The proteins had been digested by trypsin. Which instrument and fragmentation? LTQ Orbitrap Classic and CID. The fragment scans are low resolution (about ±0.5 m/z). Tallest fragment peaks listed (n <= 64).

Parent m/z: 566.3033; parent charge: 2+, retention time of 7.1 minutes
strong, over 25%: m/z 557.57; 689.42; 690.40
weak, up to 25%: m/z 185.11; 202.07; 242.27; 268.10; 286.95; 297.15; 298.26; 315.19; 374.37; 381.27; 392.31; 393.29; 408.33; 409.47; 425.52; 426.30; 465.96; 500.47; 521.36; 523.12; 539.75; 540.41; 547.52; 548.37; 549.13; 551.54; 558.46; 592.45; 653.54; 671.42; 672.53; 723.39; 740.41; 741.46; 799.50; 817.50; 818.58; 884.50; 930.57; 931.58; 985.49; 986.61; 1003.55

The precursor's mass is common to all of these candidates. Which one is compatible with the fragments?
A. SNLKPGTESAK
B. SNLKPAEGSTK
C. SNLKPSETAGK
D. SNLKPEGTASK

Pick B, SNLKPAEGSTK. Tally of matched b and y ions: 13 for A, 16 for B, 12 for C and 12 for D.

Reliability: 99%
Peak assignments: 689.42 -> y7; 557.57 -> p-H2O²⁺; 690.40 -> y7+i; 817.50 -> y8; 202.07 -> b2; 392.31 -> y4; 315.19 -> b3; 671.42 -> y7-H2O; 740.41 -> b7; 818.58 -> y8+i; 930.57 -> y9; 426.30 -> b4-NH3; 465.96 -> y9²⁺; 409.47 -> y8²⁺; 985.49 -> b10; 521.36 -> y5; 799.50 -> y8-H2O; 374.37 -> y4-H2O; 672.53 -> y7-H2O+i; 540.41 -> b5; 931.58 -> y9+i; 741.46 -> b7+i; 393.29 -> y4+i; 884.50 -> b9; 986.61 -> b10+i; 185.11 -> b2-NH3